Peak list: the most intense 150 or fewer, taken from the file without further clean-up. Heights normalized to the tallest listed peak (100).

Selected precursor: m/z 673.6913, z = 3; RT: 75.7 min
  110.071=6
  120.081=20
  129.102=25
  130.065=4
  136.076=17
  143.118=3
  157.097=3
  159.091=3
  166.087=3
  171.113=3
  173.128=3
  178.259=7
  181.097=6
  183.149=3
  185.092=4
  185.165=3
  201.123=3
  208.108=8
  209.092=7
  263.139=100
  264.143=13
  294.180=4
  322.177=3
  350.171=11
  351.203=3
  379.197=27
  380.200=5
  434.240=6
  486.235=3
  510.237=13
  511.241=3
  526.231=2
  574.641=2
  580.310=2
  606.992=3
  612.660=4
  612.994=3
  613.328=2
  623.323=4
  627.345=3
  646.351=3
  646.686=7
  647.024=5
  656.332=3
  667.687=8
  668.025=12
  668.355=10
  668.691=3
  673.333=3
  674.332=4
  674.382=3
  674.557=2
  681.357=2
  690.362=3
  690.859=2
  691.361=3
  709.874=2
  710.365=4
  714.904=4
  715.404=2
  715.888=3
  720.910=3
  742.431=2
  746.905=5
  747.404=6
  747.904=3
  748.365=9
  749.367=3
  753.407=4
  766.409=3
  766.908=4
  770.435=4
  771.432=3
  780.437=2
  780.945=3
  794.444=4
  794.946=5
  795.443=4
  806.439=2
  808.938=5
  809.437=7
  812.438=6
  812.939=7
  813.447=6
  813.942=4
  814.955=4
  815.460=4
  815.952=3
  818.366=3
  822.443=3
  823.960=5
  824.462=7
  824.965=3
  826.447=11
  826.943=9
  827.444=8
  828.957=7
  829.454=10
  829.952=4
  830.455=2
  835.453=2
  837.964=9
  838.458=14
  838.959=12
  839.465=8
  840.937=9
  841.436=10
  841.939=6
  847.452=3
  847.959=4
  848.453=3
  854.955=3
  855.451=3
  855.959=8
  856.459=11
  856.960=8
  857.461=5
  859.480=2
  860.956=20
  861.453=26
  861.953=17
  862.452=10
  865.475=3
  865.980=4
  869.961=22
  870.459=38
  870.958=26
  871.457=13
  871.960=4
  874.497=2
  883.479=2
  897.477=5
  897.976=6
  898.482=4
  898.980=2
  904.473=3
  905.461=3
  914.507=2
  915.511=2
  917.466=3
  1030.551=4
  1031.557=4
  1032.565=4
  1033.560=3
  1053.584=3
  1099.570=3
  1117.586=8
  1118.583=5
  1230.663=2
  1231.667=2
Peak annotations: 263.14 (y2), 870.46 (b16-NH3++), 379.20 (b4-NH3), 870.96 (b16-NH3++ iso1), 869.96 (b16-H2O++), 120.08 (imm F), 871.46 (b16-NH3++ iso2), 264.14 (y2 iso1), 510.24 (b5-NH3), 668.03 (precursor-NH3+++), 826.45 (b15-H2O++), 350.17 (y3), 668.36 (precursor-NH3+++ iso1), 841.44 (y15++ iso1), 840.94 (y15++), 748.37 (y7), 826.94 (b15-H2O++ iso1), 667.69 (precursor-H2O+++), 208.11 (b2-H2O), 827.44 (b15-H2O++ iso2), 209.09 (b2-NH3), 809.44 (y15-CH4SO++ iso1), 897.98 (y16++ iso1), 841.94 (y15++ iso2), 747.40 (y13++ iso1), 746.91 (y13++), 808.94 (y15-CH4SO++), 380.20 (b4-NH3 iso1), 897.48 (y16++), 710.37 (b7-NH3), 871.96 (b16-NH3++ iso3), 753.41 (b14-NH3++), 185.09 (int. SP), 898.48 (y16++ iso2), 865.98 (y16-CH4SO++ iso1), 714.90 (y13-CH4SO++), 623.32 (b6-NH3), 668.69 (precursor-NH3+++ iso2), 166.09 (y1), 157.10 (int. SP-CO), 865.48 (y16-CH4SO++), 511.24 (b5-NH3 iso1), 749.37 (y7 iso1), 690.36 (y12++), 173.13 (int. IS-CO), 486.24 (int. PPGFS), 171.11 (int. LG), 627.35 (b11-H2O++), 747.90 (y13++ iso2), 201.12 (int. IS), 322.18 (b3-NH3), 691.36 (y12++ iso2), 904.47 (y8), 143.12 (int. LG-CO), 690.86 (y12++ iso1), 715.40 (y13-CH4SO++ iso1), 681.36 (y12-H2O++), 898.98 (y16++ iso3), 835.45 (b15++)
Candidate sequences:
* QPLGMISLM(+15.99)KRPPGFSPF - 0.99
PTMs: oxidation on M9; Elemental formula: C93H147N23O23S2; Theoretical neutral mass: 2018.0482 Da; Mass error: +1.9 ppm; Cleavages seen: 9 of 17; Protein: Kininogen-1 (KNG1, P01042); Location: 371-388; Species: Homo sapiens; Precursor neutral mass: 2018.052 Da; Stretches of unproven order: Q1-P2, G4-M5, S7-K10, P12-F15

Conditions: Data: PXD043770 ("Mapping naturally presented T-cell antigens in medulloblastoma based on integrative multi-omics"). The sample derives from Homo sapiens. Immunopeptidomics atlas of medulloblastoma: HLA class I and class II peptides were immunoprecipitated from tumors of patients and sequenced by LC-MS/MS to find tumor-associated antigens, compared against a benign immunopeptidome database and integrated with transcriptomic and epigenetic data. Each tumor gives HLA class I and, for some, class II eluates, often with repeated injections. Conditions of this sample: material: brain tumor tissue; clinical group: medulloblastoma; extract: HLA class II immunoprecipitation (Tü39 and L243). Keep in mind that nobody digested this sample with a protease before measuring it. MS instrument: Orbitrap Fusion Lumos | fragmentation: HCD.